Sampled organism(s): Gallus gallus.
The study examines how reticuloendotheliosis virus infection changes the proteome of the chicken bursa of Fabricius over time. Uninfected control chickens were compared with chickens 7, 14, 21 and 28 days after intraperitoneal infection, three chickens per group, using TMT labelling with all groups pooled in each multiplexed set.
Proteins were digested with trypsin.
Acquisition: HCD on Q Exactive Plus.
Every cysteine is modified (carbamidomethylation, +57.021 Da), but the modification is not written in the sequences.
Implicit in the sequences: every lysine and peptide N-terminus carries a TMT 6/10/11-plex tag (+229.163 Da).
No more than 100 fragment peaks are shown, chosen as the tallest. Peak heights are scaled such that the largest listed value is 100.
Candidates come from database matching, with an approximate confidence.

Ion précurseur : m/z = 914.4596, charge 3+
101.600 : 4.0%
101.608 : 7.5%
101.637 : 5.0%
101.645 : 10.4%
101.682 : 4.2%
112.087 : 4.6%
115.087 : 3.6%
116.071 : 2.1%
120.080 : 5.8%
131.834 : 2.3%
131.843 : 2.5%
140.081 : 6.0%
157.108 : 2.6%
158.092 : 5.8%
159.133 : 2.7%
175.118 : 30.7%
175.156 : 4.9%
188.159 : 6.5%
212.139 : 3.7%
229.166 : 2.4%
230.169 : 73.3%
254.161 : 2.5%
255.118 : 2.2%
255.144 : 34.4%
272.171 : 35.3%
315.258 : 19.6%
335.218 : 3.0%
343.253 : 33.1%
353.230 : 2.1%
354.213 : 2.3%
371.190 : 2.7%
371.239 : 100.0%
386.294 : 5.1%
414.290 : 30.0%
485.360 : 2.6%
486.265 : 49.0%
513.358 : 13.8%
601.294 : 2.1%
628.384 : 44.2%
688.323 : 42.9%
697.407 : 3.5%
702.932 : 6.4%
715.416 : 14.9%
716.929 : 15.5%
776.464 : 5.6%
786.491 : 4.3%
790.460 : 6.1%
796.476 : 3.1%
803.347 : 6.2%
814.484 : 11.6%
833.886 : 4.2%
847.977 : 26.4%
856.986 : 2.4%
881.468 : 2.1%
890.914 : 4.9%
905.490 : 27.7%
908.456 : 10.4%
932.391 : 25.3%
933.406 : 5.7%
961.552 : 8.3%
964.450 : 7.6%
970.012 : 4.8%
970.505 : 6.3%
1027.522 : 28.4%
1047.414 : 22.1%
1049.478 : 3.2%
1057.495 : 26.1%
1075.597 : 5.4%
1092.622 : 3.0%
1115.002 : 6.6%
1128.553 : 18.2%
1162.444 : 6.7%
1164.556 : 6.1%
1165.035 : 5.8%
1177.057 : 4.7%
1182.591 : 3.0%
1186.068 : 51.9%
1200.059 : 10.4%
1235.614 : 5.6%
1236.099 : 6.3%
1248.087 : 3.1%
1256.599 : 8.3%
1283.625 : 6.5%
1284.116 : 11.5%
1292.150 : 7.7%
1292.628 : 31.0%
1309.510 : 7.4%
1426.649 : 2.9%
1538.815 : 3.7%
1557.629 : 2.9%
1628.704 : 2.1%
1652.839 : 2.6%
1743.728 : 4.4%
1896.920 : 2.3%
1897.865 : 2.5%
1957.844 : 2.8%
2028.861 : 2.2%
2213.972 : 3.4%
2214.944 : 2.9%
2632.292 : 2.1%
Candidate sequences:
  LAVDSVFNKFDDEDSDDVPR, probability 99%
PTMs: only the fixed ones
Elemental formula: C114[13C]8H187N27[15N]2O42
Calculated monoisotopic mass: 2740.3597 Da
Intensity explained: 81%
Bonds covered: 19 of 19
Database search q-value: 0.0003
Taxon: Gallus gallus
Residues the ladder does not order: none
What each peak is:
| m/z | ion |
|---|---|
| 112.09 | Imm-R-NH3 |
| 120.08 | Imm-F |
| 157.11 | y1-H2O |
| 158.09 | y1-NH3 |
| 175.12 | y1 |
| 230.17 | cleaved tag |
| 254.16 | y2-H2O |
| 255.14 | y2-NH3 |
| 272.17 | y2 |
| 315.26 | a1 |
| 343.25 | b1 |
| 353.23 | y3-H2O |
| 354.21 | y3-NH3 |
| 371.24 | y3 |
| 386.29 | a2 |
| 414.29 | b2 |
| 485.36 | a3 |
| 486.27 | y4 |
| 513.36 | b3 |
| 601.29 | y5 |
| 628.38 | b4 |
| 688.32 | y6 |
| 697.41 | b5-H2O |
| 715.42 | b5 |
| 716.93 | b9(2+) |
| 786.49 | a6 |
| 790.46 | b10(2+) |
| 796.48 | b6-H2O |
| 803.35 | y7 |
| 814.48 | b6 |
| 833.89 | y12(2+) |
| 847.98 | b11(2+) |
| 890.91 | y13(2+) |
| 905.49 | b12(2+) |
| 908.46 | prec-H2O(3+) |
| 932.39 | y8 |
| 961.55 | b7 |
| 964.45 | y14(2+) |
| 970.01 | b13(2+) |
| 970.51 | b13(2+) 13C |
| 1027.52 | b14(2+) |
| 1047.41 | y9 |
| 1057.50 | y16(2+) |
| 1075.60 | b8 |
| 1115.00 | y17(2+) |
| 1128.55 | b16(2+) |
| 1162.44 | y10 |
| 1177.06 | b17-H2O(2+) |
| 1186.07 | b17(2+) |
| 1200.06 | y19(2+) |
| 1284.12 | b19(2+) |
| 1309.51 | y11 |